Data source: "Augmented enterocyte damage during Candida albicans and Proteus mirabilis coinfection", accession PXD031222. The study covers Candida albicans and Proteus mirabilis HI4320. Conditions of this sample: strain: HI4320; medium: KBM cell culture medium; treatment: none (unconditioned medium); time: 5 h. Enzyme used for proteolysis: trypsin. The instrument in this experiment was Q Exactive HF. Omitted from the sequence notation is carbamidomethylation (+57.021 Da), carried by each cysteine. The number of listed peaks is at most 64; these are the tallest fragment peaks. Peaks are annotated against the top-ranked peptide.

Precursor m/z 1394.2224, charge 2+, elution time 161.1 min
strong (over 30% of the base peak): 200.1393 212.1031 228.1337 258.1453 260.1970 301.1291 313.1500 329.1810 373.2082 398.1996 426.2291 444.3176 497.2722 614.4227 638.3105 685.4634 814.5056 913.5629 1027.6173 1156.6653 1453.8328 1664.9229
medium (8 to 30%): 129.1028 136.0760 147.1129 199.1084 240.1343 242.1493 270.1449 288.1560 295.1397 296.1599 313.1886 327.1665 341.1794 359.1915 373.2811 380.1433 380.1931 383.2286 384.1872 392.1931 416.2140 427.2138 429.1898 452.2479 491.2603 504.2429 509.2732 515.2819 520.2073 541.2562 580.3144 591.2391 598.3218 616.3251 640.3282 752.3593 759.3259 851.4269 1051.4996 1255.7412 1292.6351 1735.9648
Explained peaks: {"y1 +K": 147.1129, "y2 +L": 260.1970, "y3 +L": 373.2811, "y4 +A": 444.3176, "y6 +GL": 614.4227, "y7 +A": 685.4634, "y8 +E": 814.5056, "y9 +V": 913.5629, "y10 +N": 1027.6173, "y11 +E": 1156.6653, "y12 +V": 1255.7412, "y14 +PT": 1453.8328, "y16 +PN": 1664.9229, "y17 +A": 1735.9648, "b3 +SGI": 258.1453, "b4 +A": 329.1810, "b5 +S": 416.2140, "b6 +V": 515.2819, "b7 +T": 616.3251, "y1-H2O": 129.1028, "b3-H2O": 240.1343, "b5-H2O": 398.1996, "b6-H2O": 497.2722, "b7-H2O": 598.3218, "int. PT": 199.1084, "int. PN": 212.1031, "int. GIA": 242.1493, "int. TAP": 270.1449, "int. SVT": 288.1560, "int. NPT-H2O": 295.1397, "int. NPT": 313.1500, "int. AGLA": 313.1886, "int. GTAP": 327.1665, "int. ASVT": 359.1915, "int. TYD": 380.1433, "int. APNP": 380.1931, "int. TAPN": 384.1872, "int. PNPTV": 509.2732, "int. PNPTVE": 638.3105, "int. PTVENV": 640.3282, "Imm-Y": 136.0760}
Best match: SGIASVTYDGTAPNPTVENVEAGLALLK - 99%
Modifications: none | Formula: C122H199N31O43 | Error: -1.3 ppm | Bonds covered: 19 of 27 | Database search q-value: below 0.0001 | Protein match: Probable alcohol dehydrogenase (PMI0657, B4ESZ6) | Species: Proteus mirabilis | Precursor neutral mass: 2786.430 Da | Order not fixed by the main ion series: S1-I3, Y8-T11, P13-N14, P15-T16, G23-L24